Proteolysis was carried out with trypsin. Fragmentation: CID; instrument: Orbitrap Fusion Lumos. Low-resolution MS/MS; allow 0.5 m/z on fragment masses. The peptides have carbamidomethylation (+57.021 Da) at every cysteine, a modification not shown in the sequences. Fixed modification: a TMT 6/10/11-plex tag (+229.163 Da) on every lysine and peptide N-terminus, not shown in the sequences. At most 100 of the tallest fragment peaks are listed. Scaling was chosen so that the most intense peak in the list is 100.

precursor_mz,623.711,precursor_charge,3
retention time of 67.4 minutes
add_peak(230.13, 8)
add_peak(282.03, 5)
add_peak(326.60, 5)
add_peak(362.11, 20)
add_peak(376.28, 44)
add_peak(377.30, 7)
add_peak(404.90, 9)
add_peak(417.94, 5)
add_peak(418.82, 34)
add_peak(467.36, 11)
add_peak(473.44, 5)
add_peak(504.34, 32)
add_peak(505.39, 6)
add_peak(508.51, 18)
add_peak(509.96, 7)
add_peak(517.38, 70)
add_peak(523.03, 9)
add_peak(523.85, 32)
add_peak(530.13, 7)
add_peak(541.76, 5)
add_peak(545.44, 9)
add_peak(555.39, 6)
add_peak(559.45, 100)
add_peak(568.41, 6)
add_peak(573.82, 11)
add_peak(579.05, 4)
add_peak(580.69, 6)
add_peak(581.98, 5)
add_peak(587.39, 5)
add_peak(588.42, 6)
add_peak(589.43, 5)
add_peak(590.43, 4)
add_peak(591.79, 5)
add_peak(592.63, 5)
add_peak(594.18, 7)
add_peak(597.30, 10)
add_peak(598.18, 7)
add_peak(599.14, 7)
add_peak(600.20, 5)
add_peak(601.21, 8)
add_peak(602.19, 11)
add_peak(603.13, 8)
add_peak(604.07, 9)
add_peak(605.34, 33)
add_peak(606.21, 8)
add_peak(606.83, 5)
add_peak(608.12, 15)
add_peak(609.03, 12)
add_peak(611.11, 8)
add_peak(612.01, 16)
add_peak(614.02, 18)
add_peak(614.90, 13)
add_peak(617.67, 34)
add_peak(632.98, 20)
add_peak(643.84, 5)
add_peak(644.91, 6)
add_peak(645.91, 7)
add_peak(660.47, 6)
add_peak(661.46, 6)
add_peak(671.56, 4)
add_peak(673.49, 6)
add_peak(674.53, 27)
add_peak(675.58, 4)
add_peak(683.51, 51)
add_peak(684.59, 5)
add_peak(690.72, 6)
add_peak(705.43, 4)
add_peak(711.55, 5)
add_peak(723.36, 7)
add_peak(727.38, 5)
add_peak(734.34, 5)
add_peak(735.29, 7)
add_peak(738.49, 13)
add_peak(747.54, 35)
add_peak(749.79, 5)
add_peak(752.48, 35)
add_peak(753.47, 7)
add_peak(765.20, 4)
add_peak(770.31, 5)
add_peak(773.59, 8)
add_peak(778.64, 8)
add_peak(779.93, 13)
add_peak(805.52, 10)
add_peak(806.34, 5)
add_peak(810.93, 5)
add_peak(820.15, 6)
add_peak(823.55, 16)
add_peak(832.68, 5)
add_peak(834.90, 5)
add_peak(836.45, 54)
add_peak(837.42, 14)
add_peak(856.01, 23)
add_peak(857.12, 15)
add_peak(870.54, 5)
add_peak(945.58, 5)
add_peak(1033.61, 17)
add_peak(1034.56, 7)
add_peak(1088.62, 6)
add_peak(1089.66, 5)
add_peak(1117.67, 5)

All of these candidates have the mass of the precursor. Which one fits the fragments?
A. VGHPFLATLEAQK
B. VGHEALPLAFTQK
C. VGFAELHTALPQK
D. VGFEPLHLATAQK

Candidate B: VGHEALPLAFTQK. Matched b and y ion counts: 6 for A, 23 for B, 8 for C and 8 for D.

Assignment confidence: confident, 99%
Peak assignments: 362.11 (b(5)^2), 376.28 (y(1)), 377.30 (y(1)+i), 418.82 (b(6)^2), 467.36 (b(7)^2), 504.34 (y(2)), 508.51 (y(7)-H2O^2 or y(12)-H2O^3), 517.38 (y(7)^2), 523.85 (b(8)^2), 559.45 (b(9)^2), 573.82 (y(8)^2), 587.39 (y(3)-H2O), 605.34 (y(3)), 606.21 (y(3)+i), 617.67 (prec-H2O^3), 632.98 (b(10)^2), 683.51 (b(11)^2), 705.43 (b(5)-H2O), 723.36 (b(5)), 738.49 (b(12)-H2O^2), 747.54 (b(12)^2), 752.48 (y(4)), 753.47 (y(4)+i), 805.52 (y(5)-H2O), 806.34 (y(5)-H2O+i), 823.55 (y(5)), 836.45 (b(6)), 837.42 (b(6)+i), 1033.61 (y(7)), 1034.56 (y(7)+i), 1117.67 (b(9))